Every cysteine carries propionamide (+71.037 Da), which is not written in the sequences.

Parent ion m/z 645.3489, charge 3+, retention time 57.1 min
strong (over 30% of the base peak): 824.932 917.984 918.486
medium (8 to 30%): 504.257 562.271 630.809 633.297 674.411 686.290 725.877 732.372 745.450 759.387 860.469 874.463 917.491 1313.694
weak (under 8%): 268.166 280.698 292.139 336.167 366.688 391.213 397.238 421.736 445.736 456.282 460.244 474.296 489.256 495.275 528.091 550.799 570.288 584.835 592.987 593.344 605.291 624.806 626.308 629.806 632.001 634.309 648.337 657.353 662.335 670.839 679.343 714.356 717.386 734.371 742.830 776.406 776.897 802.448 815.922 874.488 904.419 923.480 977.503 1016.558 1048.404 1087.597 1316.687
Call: VSVPTHPEAVGDASLT(+27.99)VVK
How sure: leaning
Competing matches: VSVPTHPEAVGDAS(+27.99)LTVVK (doubtful)
These differ only in where the modification sits.
Protein match: Versican core protein (VCAN, P13611) | Residues: 101-119 | Observed mass: 1933.025 Da
What each peak is, taking the likeliest candidate:
m/z 268.166: b3-H2O
m/z 336.167: internal PTH
m/z 421.736: y8-H2O(2+)
m/z 456.282: y4-H2O
m/z 474.296: y4
m/z 630.809: b13(2+)
m/z 633.297: internal PTHPEA
m/z 648.337: y13-H2O(2+)
m/z 657.353: y13(2+)
m/z 674.411: y6
m/z 725.877: y14(2+)
m/z 745.450: y7
m/z 776.406: y15(2+)
m/z 815.922: y16-H2O(2+)
m/z 824.932: y16(2+)
m/z 860.469: y8
m/z 874.463: y17(2+)
m/z 917.491: y9
m/z 917.984: y18(2+)
m/z 918.486: b9
m/z 1016.558: y10
m/z 1087.597: y11
m/z 1313.694: y13

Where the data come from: The origin of the sample is Homo sapiens. Recorded for this sample: material: cerebral cortex; clinical group: Alzheimer disease; extract: sarkosyl-insoluble fraction. Cleaved with trypsin. The spectra were recorded on timsTOF Pro.